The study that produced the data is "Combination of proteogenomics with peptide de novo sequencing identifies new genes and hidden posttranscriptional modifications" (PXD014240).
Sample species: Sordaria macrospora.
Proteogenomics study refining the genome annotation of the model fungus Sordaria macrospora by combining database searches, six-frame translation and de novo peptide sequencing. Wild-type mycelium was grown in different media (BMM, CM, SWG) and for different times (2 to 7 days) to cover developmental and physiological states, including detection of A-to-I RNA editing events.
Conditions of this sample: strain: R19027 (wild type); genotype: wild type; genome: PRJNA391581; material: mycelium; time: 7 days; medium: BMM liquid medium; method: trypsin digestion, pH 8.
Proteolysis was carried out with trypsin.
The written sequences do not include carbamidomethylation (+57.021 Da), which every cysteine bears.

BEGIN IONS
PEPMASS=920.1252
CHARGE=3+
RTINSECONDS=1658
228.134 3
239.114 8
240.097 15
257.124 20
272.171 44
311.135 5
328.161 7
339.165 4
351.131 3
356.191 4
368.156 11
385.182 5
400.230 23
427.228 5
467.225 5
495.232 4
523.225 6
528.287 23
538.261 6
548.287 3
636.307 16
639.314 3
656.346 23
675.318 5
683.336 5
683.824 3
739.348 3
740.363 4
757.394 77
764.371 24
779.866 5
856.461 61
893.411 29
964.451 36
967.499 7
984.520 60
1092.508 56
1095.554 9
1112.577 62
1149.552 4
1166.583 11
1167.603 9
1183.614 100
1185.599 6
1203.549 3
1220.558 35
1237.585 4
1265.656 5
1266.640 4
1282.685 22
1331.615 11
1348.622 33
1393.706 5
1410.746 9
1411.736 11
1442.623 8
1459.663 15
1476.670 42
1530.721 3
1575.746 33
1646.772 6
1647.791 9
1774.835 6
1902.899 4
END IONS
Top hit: AEGQHLQEAQQQQVAQQVTQQQPR (prob. 99%)
PTMs: none | Monoisotopic mass: 2757.3543 Da | Error: -0.2 ppm | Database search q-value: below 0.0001 | Protein's organism: Sordaria macrospora | Observed mass: 2757.354 Da | Residues whose order the peaks leave open: A1-H5, P23-R24
Fragment matches:
* 228.134 = internal QV
* 240.097 = b3-H2O
* 257.124 = internal QQ
* 272.171 = y2
* 328.161 = internal AQQ
* 356.191 = internal QQV
* 368.156 = b4-H2O
* 385.182 = internal QQQ
* 400.230 = y3
* 427.228 = internal QQVA
* 495.232 = a5
* 523.225 = b5
* 528.287 = y4
* 636.307 = b6
* 639.314 = y5-NH3
* 656.346 = y5
* 740.363 = y6-NH3
* 757.394 = y6
* 764.371 = b7
* 779.866 = b14-NH3 2+
* 856.461 = y7
* 893.411 = b8
* 964.451 = b9
* 967.499 = y8-NH3
* 984.520 = y8
* 1092.508 = b10
* 1095.554 = y9-NH3
* 1112.577 = y9
* 1166.583 = y10-NH3
* 1183.614 = y10
* 1220.558 = b11
* 1265.656 = y11-NH3
* 1282.685 = y11
* 1348.622 = b12
* 1393.706 = y12-NH3
* 1410.746 = y12
* 1459.663 = b13-NH3
* 1476.670 = b13
* 1575.746 = b14
* 1646.772 = b15
* 1774.835 = b16
* 1902.899 = b17